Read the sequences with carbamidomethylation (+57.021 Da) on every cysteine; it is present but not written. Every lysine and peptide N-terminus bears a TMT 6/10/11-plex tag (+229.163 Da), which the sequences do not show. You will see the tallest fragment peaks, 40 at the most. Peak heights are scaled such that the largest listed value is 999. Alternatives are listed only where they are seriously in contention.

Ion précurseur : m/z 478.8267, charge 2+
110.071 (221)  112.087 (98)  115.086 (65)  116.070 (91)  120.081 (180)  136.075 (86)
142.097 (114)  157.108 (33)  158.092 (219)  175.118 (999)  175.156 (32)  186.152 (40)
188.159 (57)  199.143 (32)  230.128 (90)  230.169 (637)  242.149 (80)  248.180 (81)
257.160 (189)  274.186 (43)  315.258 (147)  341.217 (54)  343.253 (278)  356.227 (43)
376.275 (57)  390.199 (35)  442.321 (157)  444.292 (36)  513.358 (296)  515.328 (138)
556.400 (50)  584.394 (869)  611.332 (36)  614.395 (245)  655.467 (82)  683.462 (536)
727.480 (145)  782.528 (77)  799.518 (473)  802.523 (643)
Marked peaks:
* 175.118 = y1 +R
* 274.186 = y2 +V
* 444.292 = y4 +GL
* 515.328 = y5 +A
* 614.395 = y6 +V
* 343.253 = b1 +L
* 442.321 = b2 +V
* 513.358 = b3 +A
* 683.462 = b5 +GL
* 782.528 = b6 +V
* 157.108 = y1-H2O
* 158.092 = y1-NH3
* 257.160 = y2-NH3
* 315.258 = a1
* 655.467 = a5
* 242.149 = internal AGL
* 341.217 = internal VAGL
* 112.087 = Imm-R-NH3
* 230.169 = cleaved tag
Likeliest peptide: LVAGLVR
Reliability: high
Molecular formula: C41[13C]4H82N11[15N]O10; Mass error: +0.7 ppm; Protein match: FGFR1 oncogene partner (FOP) N-terminal dimerisation domain-containing protein (NEMVEDRAFT_v1g233042, A7SD82); Location: 66-72; Measured neutral mass: 955.639 Da; Stretches of unproven order: G4-L5

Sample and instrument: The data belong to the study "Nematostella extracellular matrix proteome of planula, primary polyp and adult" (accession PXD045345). The sample comes from Nematostella vectensis. Experimental condition: material: decellularized mesoglea (extracellular matrix). Digestion of the proteins employed trypsin. Instrument used: Q Exactive.